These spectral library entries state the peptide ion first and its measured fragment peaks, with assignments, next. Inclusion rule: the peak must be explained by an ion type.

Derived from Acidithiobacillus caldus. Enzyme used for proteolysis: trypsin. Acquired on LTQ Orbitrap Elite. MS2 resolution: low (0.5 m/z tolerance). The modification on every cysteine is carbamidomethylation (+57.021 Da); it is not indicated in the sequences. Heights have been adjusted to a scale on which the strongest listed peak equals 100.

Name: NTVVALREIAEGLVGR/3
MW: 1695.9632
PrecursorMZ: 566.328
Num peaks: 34
175.1 2 y1
216.0 12 b2
232.1 17 y2
297.1 11 b3-18
315.2 21 b3
331.2 38 y3
351.2 4 y7^2
414.3 10 b4
442.3 7 b8^2
444.3 14 y4
485.3 16 b5
498.8 27 b9^2
501.3 50 y5
534.3 25 b10^2
550.3 13 y10^2
598.9 23 b11^2
606.9 11 y11^2
627.4 35 b12^2
630.4 30 y6
642.4 46 y12^2
683.9 30 b13^2
691.9 100 y13^2
701.4 40 y7
733.4 37 b14^2
741.5 88 y14^2
797.5 4 y8-17
883.5 15 b8
884.6 5 b8 isotope
943.6 4 y9
944.6 2 y9 isotope
996.6 6 b9
997.5 4 b9 isotope
1067.7 2 b10
1253.7 4 b12
Confidence in the match: 0.99

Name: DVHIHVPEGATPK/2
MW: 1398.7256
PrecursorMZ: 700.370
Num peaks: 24
244.2 10 y2
334.2 11 b3-18
352.2 56 b3
353.2 4 b3 isotope
465.3 30 b4
466.3 5 b4 isotope
473.3 22 y5
574.4 10 a5
593.4 37 y11^2
602.4 42 b5 or y6
643.0 38 y12^2
681.5 26 y7-18
683.3 22 b6-18
691.5 95 precursor-18^2
798.5 41 y8 or b7
917.6 8 y9-18
927.6 8 b8
935.6 100 y9
936.6 28 y9 isotope
1048.7 27 y10
1049.7 13 y10 isotope
1055.6 7 b10
1138.7 13 b11-18
1156.7 13 b11
Confidence in the match: 0.99

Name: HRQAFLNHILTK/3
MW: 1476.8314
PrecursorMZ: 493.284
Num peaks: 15
147.0 4 y1
231.1 4 y2-17
294.1 9 b2
306.1 13 y5^2
320.6 38 b5^2
361.2 68 y3
363.2 36 y6^2
377.2 74 b6^2
434.2 41 b7^2
487.3 50 precursor-18^3
502.7 100 b8^2
615.9 68 b10^2
838.6 7 y7
867.5 6 b7
868.4 4 b7 isotope
Confidence in the match: 0.99

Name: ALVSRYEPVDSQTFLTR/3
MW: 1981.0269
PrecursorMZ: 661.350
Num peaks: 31
276.1 18 y2
284.2 9 b3
389.2 25 y3
410.2 11 b7^2
458.8 38 b8^2
475.2 19 y8-18^2
484.3 12 y8^2
508.3 67 b9^2
527.3 21 b5
536.3 61 y4
565.8 52 b10^2
582.3 82 y10^2
609.3 43 b11^2
637.4 90 y5
638.4 25 y5 isotope
714.9 13 b13-18^2
723.9 37 b13^2
765.5 23 y6
788.5 27 b14-18^2
797.4 19 b14^2 or y13-18^2
819.5 100 b7
820.4 54 b7 isotope
899.4 68 y15^2
904.5 25 b16^2
967.5 64 y8
968.5 15 y8 isotope
1015.6 44 b9
1016.6 18 b9 isotope
1130.6 26 b10
1131.5 12 b10 isotope
1163.6 6 y10
Confidence in the match: 0.99

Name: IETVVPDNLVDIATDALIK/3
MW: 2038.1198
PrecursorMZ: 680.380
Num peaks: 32
243.0 7 b2
373.2 5 y3
425.2 8 b4-18
443.3 7 b4
480.3 7 y9^2
482.3 7 b9-18^2
491.3 10 b9^2
514.3 8 a5
524.3 24 b5-18
540.8 18 b10^2
542.3 58 b5
543.3 11 b5 isotope
559.4 16 y5
598.4 8 b11^2
654.9 24 b12^2
660.4 57 y6
731.5 62 y7
732.0 7 b14-18^2
749.4 100 y14^2
834.0 15 b16^2
839.5 8 y16-18^2
844.6 11 y8
899.1 16 y17^2
947.1 41 b18^2
959.6 50 y9
960.6 21 y9 isotope
981.6 14 b9
1058.7 9 y10
1080.6 10 b10
1177.7 5 b11-18
1195.7 16 b11
1196.6 7 b11 isotope
Confidence in the match: 0.99